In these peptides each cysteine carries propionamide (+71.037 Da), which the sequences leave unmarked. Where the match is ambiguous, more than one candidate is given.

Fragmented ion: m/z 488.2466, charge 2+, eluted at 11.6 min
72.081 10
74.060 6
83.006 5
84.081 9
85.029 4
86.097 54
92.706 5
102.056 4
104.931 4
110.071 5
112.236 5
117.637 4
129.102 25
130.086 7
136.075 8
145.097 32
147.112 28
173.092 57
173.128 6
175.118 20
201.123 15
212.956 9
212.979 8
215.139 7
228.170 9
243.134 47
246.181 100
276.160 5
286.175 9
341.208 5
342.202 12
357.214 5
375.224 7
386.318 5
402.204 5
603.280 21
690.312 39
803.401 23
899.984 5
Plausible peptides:
1) TALSGQQDR, probability 98%
PTMs: none
Theoretical neutral mass: 974.4781 Da
Intensity explained: 45%
Bond coverage: 4 of 8
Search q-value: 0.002
Protein's organism: Bos taurus
Precursor neutral mass: 974.479 Da
Residues the ladder does not order: T1-A2, G5-D8
Matched peaks:
- 175.118: y1
- 603.280: y5
- 690.312: y6
- 803.401: y7
- 402.204: y7++
- 173.092: b2
- 286.175: b3
- 74.060: a1
- 145.097: a2
- 173.128: LS-CO internal
- 201.123: LS internal
- 86.097: imm. L/I

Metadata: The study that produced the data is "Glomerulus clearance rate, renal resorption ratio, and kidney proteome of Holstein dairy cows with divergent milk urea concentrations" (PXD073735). The biological material was derived from Bos taurus. Experimental condition: strain: German Holstein; material: kidney cortex and medulla; medium: total mixed ration, 15% crude protein. The digestion used trypsin. For these measurements the instrument was Q Exactive HF.